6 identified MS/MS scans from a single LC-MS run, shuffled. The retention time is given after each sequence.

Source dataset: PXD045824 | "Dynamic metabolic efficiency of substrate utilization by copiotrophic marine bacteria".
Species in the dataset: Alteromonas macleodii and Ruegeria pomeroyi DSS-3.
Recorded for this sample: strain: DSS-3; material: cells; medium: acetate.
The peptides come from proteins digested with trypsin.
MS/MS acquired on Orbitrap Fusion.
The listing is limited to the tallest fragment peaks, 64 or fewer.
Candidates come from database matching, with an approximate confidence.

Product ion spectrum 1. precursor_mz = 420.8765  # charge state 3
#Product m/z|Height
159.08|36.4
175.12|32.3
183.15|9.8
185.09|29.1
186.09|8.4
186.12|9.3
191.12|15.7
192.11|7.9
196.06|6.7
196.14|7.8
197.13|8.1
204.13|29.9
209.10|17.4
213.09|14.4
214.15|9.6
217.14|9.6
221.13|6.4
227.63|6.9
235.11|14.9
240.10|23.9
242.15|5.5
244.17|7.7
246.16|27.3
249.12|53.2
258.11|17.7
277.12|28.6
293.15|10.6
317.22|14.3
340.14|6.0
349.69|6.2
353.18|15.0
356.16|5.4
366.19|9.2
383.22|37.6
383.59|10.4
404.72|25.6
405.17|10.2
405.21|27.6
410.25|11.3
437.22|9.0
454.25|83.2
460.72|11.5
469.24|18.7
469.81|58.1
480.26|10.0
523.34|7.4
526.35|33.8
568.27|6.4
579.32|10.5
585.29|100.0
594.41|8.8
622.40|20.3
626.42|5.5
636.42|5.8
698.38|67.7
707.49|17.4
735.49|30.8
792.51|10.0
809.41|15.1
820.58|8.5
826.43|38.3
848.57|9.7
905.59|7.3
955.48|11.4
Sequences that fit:
- SAFEQLMAHAR: 99%
Explained peaks:
- b2, 159.08
- y1, 175.12
- y3^2+, 192.11
- int(AH), 209.10
- int(QL-CO), 214.15
- y4^2+, 227.63
- int(EQ-H2O), 240.10
- int(QL), 242.15
- y2, 246.16
- int(FE-CO), 249.12
- int(EQ), 258.11
- int(FE), 277.12
- y5^2+, 293.15
- int(MAH), 340.14
- y6^2+, 349.69
- y3-NH3, 366.19
- y3, 383.22
- y7-NH3^2+, 405.21
- y4-NH3, 437.22
- y4, 454.25
- y8-H2O^2+, 469.24
- y5-NH3, 568.27
- y5, 585.29
- y6, 698.38
- y7-NH3, 809.41
- y7, 826.43
- y8, 955.48
Recorded at 85.1 min

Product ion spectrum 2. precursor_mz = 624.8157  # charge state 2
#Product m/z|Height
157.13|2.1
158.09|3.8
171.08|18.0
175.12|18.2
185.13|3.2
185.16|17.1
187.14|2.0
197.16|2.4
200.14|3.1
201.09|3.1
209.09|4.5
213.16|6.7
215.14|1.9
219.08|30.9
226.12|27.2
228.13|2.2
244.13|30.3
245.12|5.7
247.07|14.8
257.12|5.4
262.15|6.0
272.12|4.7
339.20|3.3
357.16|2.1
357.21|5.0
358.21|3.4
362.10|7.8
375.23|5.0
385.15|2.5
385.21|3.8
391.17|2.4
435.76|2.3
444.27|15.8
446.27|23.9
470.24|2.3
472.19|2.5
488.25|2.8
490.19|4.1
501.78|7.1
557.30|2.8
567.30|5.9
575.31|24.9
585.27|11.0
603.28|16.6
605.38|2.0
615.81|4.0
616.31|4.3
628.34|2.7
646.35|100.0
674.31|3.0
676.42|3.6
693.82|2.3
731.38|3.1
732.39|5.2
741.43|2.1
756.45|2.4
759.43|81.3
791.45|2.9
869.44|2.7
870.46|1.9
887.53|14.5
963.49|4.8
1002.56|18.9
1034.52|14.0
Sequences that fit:
- DMDKLAEALSR: 99%
Explained peaks:
- int(LA-CO), 157.13
- y1-NH3, 158.09
- y1, 175.12
- int(LA), 185.13
- int(AE), 201.09
- a2, 219.08
- int(DK), 244.13
- y2-NH3, 245.12
- b2, 247.07
- y2, 262.15
- int(AEA), 272.12
- int(DKL), 357.21
- y3-NH3, 358.21
- b3, 362.10
- y3, 375.23
- int(LAEA), 385.21
- y8^2+, 444.27
- y4, 446.27
- b4-H2O, 472.19
- int(MDKL), 488.25
- b4, 490.19
- y9^2+, 501.78
- y5-H2O, 557.30
- y10^2+, 567.30
- y5, 575.31
- b5-H2O, 585.27
- b5, 603.28
- precursor-H2O^2+, 615.81
- precursor-H2O^2+ 13C, 616.31
- y6-H2O, 628.34
- y6, 646.35
- b6, 674.31
- y7, 759.43
- y8, 887.53
- y9, 1002.56
Recorded at 83.8 min

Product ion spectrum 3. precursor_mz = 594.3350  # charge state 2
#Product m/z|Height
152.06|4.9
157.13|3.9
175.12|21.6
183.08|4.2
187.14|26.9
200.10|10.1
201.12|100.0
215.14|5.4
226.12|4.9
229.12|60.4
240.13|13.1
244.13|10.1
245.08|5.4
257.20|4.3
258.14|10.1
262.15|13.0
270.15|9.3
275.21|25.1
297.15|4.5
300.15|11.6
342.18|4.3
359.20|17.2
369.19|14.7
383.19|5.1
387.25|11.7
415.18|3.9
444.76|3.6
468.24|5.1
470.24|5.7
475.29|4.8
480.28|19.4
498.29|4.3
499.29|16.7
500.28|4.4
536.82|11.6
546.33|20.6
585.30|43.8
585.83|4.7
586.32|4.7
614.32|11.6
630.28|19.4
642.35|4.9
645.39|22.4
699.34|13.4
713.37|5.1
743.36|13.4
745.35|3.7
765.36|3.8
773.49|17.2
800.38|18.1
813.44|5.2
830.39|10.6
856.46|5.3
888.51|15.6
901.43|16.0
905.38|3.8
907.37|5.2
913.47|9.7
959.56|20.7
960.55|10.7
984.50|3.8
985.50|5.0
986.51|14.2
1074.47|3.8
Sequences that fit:
- DLADKVAAEKK: 99%
Explained peaks:
- a2, 201.12
- b2, 229.12
- int(EK-H2O), 240.13
- int(DK), 244.13
- y2-H2O, 257.20
- int(EK), 258.14
- y2, 275.21
- b3, 300.15
- y7^2+, 387.25
- b4, 415.18
- y8^2+, 444.76
- y4, 475.29
- y9^2+, 480.28
- y10^2+, 536.82
- y5, 546.33
- precursor-NH3^2+, 585.83
- b6, 642.35
- y6, 645.39
- b7, 713.37
- y7, 773.49
- y8, 888.51
- b9, 913.47
- y9, 959.56
Likely interfering peptide: SSLTTNPEPSR, charge 2, m/z 594.80; its peaks: y1 175.12, y2 262.15, y3 359.20, y5 585.30, y6 699.34, y7 800.38, b8 830.39, y8 901.43
Recorded at 41.5 min

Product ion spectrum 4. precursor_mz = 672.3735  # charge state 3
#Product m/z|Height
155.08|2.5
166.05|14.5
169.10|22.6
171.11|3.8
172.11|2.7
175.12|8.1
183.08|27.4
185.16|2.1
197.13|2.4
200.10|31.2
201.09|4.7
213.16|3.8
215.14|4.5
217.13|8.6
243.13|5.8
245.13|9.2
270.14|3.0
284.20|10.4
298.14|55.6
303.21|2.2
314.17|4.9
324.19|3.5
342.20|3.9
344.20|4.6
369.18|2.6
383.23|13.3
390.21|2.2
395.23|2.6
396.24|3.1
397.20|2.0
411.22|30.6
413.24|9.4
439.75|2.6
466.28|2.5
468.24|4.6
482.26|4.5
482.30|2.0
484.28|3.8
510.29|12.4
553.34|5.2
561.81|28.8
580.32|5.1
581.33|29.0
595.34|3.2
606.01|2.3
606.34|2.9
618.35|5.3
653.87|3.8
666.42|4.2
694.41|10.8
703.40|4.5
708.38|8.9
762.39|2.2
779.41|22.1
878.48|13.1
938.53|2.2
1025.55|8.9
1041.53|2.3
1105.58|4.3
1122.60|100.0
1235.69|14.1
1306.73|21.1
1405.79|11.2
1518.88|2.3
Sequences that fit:
- AQPAEIVALPFVAQNYKR: 99%
Explained peaks:
- int(PA), 169.10
- int(VA), 171.11
- a2, 172.11
- y1, 175.12
- b2-NH3, 183.08
- int(IV-CO), 185.16
- b2, 200.10
- int(AE), 201.09
- int(IV), 213.16
- int(EI-CO), 215.14
- int(PF-CO), 217.13
- int(EI), 243.13
- int(PF), 245.13
- int(IVA), 284.20
- int(PAE), 298.14
- y2, 303.21
- int(AEI), 314.17
- int(EIV-H2O), 324.19
- int(EIV), 342.20
- int(PFV), 344.20
- y6^2+, 390.21
- int(PAEI), 411.22
- int(AEIV), 413.24
- y7^2+, 439.75
- y3, 466.28
- int(PAEIV), 510.29
- y9^2+, 561.81
- y4, 580.32
- int(PAEIVA), 581.33
- y16^3+, 606.01
- y16^3+ 13C, 606.34
- y10^2+, 618.35
- y11^2+, 653.87
- y12^2+, 703.40
- y5, 708.38
- y6-NH3, 762.39
- y6, 779.41
- y7, 878.48
- y8, 1025.55
- y9-NH3, 1105.58
- y9, 1122.60
- y10, 1235.69
- y11, 1306.73
- y12, 1405.79
- y13, 1518.88
Recorded at 105.5 min

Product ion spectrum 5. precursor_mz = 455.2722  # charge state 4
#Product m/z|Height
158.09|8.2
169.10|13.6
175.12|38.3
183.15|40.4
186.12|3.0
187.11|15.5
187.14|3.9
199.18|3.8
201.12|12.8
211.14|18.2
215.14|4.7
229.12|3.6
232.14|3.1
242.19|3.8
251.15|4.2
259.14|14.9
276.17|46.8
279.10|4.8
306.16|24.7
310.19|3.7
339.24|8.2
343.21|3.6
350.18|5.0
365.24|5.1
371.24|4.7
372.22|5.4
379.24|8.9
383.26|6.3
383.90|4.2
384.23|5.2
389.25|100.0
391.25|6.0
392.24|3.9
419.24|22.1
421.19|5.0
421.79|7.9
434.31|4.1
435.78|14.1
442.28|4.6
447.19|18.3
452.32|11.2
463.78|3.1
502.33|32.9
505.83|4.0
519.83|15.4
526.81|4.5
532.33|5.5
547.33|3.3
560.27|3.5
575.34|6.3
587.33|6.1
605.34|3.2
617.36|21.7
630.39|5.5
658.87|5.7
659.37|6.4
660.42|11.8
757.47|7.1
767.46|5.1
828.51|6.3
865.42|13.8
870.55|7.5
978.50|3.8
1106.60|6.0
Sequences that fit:
- PIKIPAHLPAYDILTR: 99%
Explained peaks:
- y1-NH3, 158.09
- int(PA), 169.10
- y1, 175.12
- a2, 183.15
- y3-H2O^2+, 186.12
- int(LT-CO), 187.14
- int(DI-CO), 201.12
- b2, 211.14
- int(LT), 215.14
- int(DI), 229.12
- int(IK), 242.19
- int(HL), 251.15
- y2-NH3, 259.14
- y2, 276.17
- int(YD), 279.10
- int(PAH), 306.16
- b3, 339.24
- y3-H2O, 371.24
- y3-NH3, 372.22
- b7^2+, 379.24
- y3, 389.25
- int(IPAH), 419.24
- b4-H2O, 434.31
- b8^2+, 435.78
- int(PAYD), 447.19
- b4, 452.32
- y4, 502.33
- b10^2+, 519.83
- int(PAYDI), 560.27
- int(PAHLPA), 587.33
- y5, 617.36
- b12^2+, 658.87
- b12^2+ 13C, 659.37
- b7, 757.47
- b8, 870.55
Recorded at 101.2 min

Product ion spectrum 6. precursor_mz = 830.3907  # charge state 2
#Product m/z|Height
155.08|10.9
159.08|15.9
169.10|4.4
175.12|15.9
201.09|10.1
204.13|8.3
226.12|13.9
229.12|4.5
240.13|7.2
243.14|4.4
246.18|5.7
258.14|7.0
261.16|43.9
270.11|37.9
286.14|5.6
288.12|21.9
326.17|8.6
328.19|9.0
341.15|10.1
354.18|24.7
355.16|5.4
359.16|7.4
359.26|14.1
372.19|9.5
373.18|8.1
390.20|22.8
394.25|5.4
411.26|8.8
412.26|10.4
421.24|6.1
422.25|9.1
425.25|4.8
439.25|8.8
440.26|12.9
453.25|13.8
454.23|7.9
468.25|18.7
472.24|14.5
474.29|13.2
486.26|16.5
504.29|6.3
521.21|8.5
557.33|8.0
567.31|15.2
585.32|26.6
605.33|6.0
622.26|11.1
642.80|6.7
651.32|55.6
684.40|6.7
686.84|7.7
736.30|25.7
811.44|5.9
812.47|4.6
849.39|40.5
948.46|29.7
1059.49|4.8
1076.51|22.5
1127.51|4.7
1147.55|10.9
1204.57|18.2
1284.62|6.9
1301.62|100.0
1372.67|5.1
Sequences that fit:
- GTEAPGAQVLNTC[Carbamidomethyl]ADR: 99%
Explained peaks:
- int(PG), 155.08
- b2, 159.08
- int(AP), 169.10
- y1, 175.12
- int(EA), 201.09
- int(APG), 226.12
- b3-H2O, 270.11
- b3, 288.12
- b4-H2O, 341.15
- int(PGAQ), 354.18
- int(EAPG), 355.16
- b4, 359.16
- int(PGAQV), 453.25
- y4, 521.21
- y5, 622.26
- y12-NH3^2+, 642.80
- y12^2+, 651.32
- y13^2+, 686.84
- y6, 736.30
- y7, 849.39
- y8, 948.46
- y9-NH3, 1059.49
- y9, 1076.51
- y10, 1147.55
- y11, 1204.57
- y12, 1301.62
- y13, 1372.67
Recorded at 63.8 min